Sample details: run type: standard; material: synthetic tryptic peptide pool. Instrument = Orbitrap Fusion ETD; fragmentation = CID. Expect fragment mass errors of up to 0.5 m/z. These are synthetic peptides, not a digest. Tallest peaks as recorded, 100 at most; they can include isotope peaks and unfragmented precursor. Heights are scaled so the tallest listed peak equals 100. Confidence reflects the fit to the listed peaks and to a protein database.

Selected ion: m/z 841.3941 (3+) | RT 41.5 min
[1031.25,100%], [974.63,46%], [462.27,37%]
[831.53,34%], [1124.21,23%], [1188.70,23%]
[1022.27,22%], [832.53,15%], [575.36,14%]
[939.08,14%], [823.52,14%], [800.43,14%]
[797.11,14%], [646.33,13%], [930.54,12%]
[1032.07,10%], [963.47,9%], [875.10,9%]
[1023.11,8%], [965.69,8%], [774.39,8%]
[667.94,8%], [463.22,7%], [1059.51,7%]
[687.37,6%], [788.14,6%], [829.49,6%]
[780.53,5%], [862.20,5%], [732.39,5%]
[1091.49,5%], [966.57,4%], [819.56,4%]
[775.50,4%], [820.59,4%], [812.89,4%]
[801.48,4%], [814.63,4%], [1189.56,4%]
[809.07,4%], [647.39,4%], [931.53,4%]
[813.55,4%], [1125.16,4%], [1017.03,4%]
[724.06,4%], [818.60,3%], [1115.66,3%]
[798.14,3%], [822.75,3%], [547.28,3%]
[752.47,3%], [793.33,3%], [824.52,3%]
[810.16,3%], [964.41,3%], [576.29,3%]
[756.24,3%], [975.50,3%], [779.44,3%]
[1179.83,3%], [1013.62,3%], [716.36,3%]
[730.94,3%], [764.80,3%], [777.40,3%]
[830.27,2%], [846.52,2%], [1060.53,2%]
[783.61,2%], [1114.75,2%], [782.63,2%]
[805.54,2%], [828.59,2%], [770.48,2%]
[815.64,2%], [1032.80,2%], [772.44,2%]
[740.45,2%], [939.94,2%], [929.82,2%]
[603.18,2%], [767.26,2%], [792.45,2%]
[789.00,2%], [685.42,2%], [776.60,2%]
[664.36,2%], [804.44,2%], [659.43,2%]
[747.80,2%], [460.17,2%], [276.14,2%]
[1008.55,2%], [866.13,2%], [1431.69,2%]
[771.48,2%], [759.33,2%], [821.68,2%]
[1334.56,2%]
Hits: {"HIDSAYLYQNEEEVGQAIWEK": "90%"}
Modifications: none | Formula: C113H164N28O38 | Theoretical neutral mass: 2521.1761 Da | Mass error: -6.2 ppm | Share of listed intensity explained: 71% | Cleavages seen: 13 of 20 | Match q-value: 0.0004
Matched peaks:
b18^2 1031.25
b17^2 974.63
y3 462.27
y7 831.53
b19^2 1124.21
y10 or b20^2 1188.70
b18-H2O^2 1022.27
y7 13C 832.53
y4 575.36
b16^2 939.08
b7 800.43
b13^2 797.11
y5 646.33
y8 930.54
b8 963.47
b15^2 875.10
b17-H2O^2 965.69
y6 774.39
b11^2 667.94
y3 13C 463.22
y9 1059.51
b6 687.37
y13^2 780.53
b12^2 732.39
b9 1091.49
y6 13C 775.50
b7 13C 801.48
y5 13C 647.39
y8 13C 931.53
b8 13C 964.41
y4 13C 576.29
y12^2 716.36
b14^2 846.52
y9 13C 1060.53
y2 276.14
y12 1431.69
b11 1334.56